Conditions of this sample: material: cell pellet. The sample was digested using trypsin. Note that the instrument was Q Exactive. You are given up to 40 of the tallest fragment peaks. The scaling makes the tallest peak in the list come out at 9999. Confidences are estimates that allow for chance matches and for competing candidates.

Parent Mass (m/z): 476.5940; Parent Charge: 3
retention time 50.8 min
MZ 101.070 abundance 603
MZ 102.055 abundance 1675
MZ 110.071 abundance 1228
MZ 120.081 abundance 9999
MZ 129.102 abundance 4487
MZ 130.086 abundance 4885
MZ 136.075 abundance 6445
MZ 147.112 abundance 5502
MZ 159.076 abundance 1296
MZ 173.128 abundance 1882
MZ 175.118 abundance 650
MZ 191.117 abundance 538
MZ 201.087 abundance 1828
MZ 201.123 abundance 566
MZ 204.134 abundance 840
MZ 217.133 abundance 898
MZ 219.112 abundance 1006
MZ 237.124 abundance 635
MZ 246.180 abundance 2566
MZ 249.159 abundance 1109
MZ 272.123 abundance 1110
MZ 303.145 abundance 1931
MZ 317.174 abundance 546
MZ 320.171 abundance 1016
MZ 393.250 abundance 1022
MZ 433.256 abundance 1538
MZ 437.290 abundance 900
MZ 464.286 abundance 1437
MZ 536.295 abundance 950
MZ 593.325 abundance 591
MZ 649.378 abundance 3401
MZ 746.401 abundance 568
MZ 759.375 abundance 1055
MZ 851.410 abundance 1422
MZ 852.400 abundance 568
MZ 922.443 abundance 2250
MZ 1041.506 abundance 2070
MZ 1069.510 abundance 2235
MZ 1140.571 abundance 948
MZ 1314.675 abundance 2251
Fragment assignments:
- 147.112: y1
- 246.180: y2
- 393.250: y3
- 464.286: y4
- 593.325: y5
- 1314.675: y11
- 433.256: b3
- 217.133: b3^2
- 129.102: y1-H2O
- 130.086: y1-NH3
- 746.401: b6-H2O
- 249.159: a2
- 159.076: internal SA
- 191.117: internal AF-CO
- 201.087: internal AE
- 219.112: internal AF
- 272.123: internal AEA
- 320.171: internal YR
- 102.055: imm. E
- 120.081: imm. F
- 136.075: imm. Y
Match: LYRPFSAEAFVK (99%)
Calculated mass: 1426.7609 Da; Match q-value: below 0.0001; Observed mass: 1426.760 Da; Order taken from the database: Y2-R3, P4-A7